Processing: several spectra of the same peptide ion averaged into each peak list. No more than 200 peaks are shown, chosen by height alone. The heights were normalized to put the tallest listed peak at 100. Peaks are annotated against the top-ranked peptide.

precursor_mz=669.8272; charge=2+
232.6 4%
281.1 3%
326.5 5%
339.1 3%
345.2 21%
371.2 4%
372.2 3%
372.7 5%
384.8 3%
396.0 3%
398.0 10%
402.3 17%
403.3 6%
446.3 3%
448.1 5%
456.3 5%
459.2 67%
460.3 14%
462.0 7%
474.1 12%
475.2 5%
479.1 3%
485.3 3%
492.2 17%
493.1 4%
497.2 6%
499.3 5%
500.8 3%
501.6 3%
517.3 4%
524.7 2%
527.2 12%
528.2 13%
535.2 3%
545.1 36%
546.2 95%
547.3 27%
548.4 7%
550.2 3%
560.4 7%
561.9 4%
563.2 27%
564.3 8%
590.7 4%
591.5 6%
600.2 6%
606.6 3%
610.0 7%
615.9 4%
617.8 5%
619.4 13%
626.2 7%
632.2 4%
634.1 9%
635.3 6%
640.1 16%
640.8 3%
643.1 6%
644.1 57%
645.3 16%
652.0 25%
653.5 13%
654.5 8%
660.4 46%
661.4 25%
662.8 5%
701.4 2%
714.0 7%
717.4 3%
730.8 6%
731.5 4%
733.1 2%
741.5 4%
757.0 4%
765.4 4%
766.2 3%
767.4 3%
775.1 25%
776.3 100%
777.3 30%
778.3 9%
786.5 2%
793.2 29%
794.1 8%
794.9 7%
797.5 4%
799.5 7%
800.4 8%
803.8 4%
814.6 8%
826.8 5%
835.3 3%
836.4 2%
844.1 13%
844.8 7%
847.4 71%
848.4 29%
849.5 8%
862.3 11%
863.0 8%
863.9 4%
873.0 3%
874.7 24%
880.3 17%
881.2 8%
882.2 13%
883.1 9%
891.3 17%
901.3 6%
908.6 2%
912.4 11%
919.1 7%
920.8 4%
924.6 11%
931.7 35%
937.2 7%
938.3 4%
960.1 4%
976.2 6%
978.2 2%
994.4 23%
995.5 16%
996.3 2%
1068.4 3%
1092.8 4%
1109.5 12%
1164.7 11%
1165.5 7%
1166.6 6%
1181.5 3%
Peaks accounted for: y3 +GIR at 345.2, y4 +G at 402.3, y5 +G at 459.2, y6 +S at 546.2, y8 +VM at 776.3, y9 +A at 847.4, y11 +DF at 1109.5, y13^2 +GA at 619.4, b5 at 492.2, b6 +A at 563.2, b8 +VM at 793.2, b9 +S at 880.3, y6-18 at 528.2, b5-18 at 474.1, b6-18 at 545.1, b9-18 at 862.3, a6 at 535.2, b11 or y10 at 994.4, parent-18^2 at 660.4, y4 iso1 at 403.3, y5 iso1 at 460.3, b5-18 iso1 at 475.2, b5 iso1 at 493.1, y6 iso1 at 547.3, b6 iso1 at 564.3, y8 iso1 at 777.3, b8 iso1 at 794.1, y9 iso1 at 848.4, b9 iso1 at 881.2
Hits:
1. TGADFAVMSGGGIR, 0.99
Modifications: none
Formula: C56H91N17O19S
Monoisotopic mass: 1337.6398 Da
From protein: Protein UshA (ushA, P07024)

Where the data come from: The sample under study is from Escherichia coli. Precursor fragmentation: CID. Fragment masses are of low resolution, good to about 0.5 m/z.